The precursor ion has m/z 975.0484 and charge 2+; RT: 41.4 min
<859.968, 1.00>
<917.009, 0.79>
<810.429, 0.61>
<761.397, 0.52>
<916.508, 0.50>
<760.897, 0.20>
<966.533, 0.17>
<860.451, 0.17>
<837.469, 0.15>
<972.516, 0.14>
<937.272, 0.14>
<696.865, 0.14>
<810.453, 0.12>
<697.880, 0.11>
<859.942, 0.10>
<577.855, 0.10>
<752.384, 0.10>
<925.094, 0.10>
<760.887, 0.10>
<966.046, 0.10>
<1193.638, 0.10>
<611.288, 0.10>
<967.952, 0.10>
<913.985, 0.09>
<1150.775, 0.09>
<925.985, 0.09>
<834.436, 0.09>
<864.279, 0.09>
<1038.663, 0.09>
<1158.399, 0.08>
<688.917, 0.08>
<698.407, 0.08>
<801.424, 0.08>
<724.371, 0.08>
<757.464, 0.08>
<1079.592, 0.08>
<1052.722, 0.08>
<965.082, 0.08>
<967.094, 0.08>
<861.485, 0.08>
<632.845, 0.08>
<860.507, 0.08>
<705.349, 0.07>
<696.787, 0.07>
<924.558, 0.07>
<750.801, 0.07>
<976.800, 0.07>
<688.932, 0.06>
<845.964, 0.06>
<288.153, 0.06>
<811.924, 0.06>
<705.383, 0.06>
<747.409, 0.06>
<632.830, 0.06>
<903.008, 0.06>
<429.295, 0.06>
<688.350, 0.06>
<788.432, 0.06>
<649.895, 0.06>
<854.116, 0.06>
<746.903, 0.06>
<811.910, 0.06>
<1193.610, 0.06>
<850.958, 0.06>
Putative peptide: (ac)-TSSHRLLLENAQQVVLV
How sure: 0.99
Precursor error: +4.1 ppm | Matched intensity: 51% | Cleavages seen: 11 of 16 | Protein: Probable imidazolonepropionase (Amdhd1, Q9DBA8)
Peak annotations:
611.288 → b5+
632.830 → b11++
688.350 → b12-NH3++
696.865 → b12++
724.371 → b6+
752.384 → b13-NH3++
760.897 → b13++
801.424 → b14-H2O++
810.429 → b14++
837.469 → b7+
850.958 → b15-H2O++
859.968 → b15++
916.508 → b16++
917.009 → b16++ M+1
966.046 → precursor-H2O++
966.533 → precursor-NH3++
1079.592 → b9+
1193.638 → b10+

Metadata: Sample organism: Mus musculus. Sample conditions: material: liver; extract: endogenous peptide extract. These peptides were analyzed without prior protease digestion. Analysis was carried out on timsTOF HT.